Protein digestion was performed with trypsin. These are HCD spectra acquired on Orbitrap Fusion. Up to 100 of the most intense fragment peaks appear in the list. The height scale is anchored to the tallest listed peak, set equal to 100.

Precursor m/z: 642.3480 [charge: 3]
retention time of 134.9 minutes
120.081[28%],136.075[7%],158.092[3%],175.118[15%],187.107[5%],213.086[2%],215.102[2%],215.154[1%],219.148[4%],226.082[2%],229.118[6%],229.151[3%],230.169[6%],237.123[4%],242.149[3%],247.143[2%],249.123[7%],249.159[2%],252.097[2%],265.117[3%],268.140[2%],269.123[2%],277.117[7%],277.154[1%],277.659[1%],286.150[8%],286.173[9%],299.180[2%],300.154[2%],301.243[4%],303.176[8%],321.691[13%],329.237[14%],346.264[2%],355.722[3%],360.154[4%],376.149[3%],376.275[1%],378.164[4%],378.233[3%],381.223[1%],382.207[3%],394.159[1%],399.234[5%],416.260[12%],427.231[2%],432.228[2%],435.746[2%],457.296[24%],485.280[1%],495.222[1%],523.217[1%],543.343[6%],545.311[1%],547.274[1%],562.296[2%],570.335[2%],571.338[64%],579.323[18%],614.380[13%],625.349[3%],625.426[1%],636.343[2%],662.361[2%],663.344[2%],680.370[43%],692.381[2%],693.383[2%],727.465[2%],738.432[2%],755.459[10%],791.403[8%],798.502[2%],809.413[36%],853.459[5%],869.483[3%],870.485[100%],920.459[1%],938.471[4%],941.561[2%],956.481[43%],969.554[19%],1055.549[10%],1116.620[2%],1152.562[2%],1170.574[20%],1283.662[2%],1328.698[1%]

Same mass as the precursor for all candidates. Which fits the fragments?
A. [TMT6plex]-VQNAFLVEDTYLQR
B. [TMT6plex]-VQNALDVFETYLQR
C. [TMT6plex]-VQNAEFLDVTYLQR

B.

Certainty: 99%
Fragment ions: y1 = 175.12 | y2 = 303.18 | y3 = 416.26 | y4 = 579.32 | y5 = 680.37 | y6 = 809.41 | y7 = 956.48 | y8 = 1055.55 | y9 = 1170.57 | y10 = 1283.66 | b1 = 329.24 | b2 = 457.30 | b3 = 571.34 | b5 = 755.46 | b6 = 870.49 | b7 = 969.55 | b8 = 1116.62 | y1-NH3 = 158.09 | y2-NH3 = 286.15 | y3-NH3 = 399.23 | y4-NH3 = 562.30 | y5-H2O = 662.36 | y5-NH3 = 663.34 | y6-H2O = 791.40 | y7-H2O = 938.47 | y9-H2O = 1152.56 | b4-NH3 = 625.35 | b5-NH3 = 738.43 | b6-NH3 = 853.46 | b10-H2O = 1328.70 | a1 = 301.24 | a3 = 543.34 | a5 = 727.47 | a7 = 941.56 | precursor-H2O+++ = 636.34 | DV-CO internal = 187.11 | DV internal = 215.10 | VF-CO internal = 219.15 | LD internal = 229.12 | TY-CO internal = 237.12 | LQ internal = 242.15 | VF internal = 247.14 | FE-CO internal = 249.12 | YL-CO internal = 249.16 | TY internal = 265.12 | FE internal = 277.12 | YL internal = 277.15 | ALD internal = 300.15 | FET-H2O internal = 360.15 | ETY-H2O internal = 376.15 | FET internal = 378.16 | ETY internal = 394.16 | QNAL internal = 427.23 | immonium F = 120.08 | immonium Y = 136.08 | whole tag = 230.17